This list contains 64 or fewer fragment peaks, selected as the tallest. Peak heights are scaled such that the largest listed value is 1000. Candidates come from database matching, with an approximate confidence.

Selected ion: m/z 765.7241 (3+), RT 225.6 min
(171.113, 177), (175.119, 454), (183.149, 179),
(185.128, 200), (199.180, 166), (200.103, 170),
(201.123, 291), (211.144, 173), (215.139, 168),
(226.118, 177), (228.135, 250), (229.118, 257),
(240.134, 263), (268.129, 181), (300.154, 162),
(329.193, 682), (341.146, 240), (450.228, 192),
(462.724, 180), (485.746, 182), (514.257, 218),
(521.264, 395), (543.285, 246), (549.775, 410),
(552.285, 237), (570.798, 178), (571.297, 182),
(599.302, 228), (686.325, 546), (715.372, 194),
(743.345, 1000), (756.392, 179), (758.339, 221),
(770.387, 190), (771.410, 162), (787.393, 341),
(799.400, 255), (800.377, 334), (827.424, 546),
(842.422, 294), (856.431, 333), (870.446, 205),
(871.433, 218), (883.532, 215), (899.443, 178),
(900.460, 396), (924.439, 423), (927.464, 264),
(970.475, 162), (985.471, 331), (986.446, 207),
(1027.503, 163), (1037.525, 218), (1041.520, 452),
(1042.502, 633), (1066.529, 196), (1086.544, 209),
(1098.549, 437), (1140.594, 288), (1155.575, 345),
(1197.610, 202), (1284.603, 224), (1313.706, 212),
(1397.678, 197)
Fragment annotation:
300.154 → y_6++
686.325 → y_7 +S
856.431 → y_9 +IG
927.464 → y_10 +A
1042.502 → y_11 +D
1155.575 → y_12 +I
543.285 → b_5
743.345 → b_7 +AE
842.422 → b_8 +V
970.475 → b_9 +Q
485.746 → b_9++
1041.520 → b_10 +A
521.264 → b_10++
1140.594 → b_11 +V
570.798 → b_11++
1037.525 → b_21-H2O++
1066.529 → b_22-NH3++
571.297 → b_11++ M+1
Match: KADIDAEVQAVIDAIGSSH[+57.0215]GGGK, probability 50%; or KADIDAEVQAVID[+57.0215]AIGSSHGGGK, probability 10%
Too few site-determining ions to place the modification firmly.
Observed mass: 2294.150 Da

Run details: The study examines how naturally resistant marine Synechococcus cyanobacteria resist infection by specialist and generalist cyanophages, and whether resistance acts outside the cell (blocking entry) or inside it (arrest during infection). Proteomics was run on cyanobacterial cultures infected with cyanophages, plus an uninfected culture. Experimental condition: organism: Synechococcus; treatment: cyanophage infection. Proteolytic enzyme: trypsin. Tandem mass spectra were obtained on Q Exactive by means of HCD fragmentation.